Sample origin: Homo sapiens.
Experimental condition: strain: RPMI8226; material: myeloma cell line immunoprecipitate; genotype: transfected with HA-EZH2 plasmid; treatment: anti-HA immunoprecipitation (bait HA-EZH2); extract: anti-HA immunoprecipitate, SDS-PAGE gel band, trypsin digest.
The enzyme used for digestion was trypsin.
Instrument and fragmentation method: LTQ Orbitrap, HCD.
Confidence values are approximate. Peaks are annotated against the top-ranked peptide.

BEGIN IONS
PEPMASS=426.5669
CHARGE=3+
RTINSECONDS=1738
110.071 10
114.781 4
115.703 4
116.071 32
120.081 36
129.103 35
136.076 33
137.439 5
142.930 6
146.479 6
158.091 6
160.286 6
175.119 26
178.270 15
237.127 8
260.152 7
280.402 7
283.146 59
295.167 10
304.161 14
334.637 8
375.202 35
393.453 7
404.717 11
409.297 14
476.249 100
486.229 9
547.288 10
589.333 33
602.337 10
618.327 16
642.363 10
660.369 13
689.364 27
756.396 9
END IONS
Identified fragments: 175.12 is y1 | 304.16 is y2 | 375.20 is y3 | 589.33 is y5 | 295.17 is y5^2 | 660.37 is y6 | 476.25 is b4 | 547.29 is b5 | 618.33 is b6 | 689.36 is b7 | 158.09 is y1-NH3 | 642.36 is y6-H2O | 120.08 is imm. F
Match: AKEFAAALTAER [very strong, 98%]
PTMs: none
Molecular formula: C56H92N16O18
Calculated mass: 1276.6776 Da
Intensity explained: 52%
Cleavages seen: 7 of 11
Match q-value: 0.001
Source protein: Histone-lysine N-methyltransferase EZH2 (EZH2, Q15910)
Organism: Homo sapiens
Measured neutral mass: 1276.679 Da
Peptide ends: one end was not made by the enzyme
Order not shown by the fragments: A1-F4, L8-T9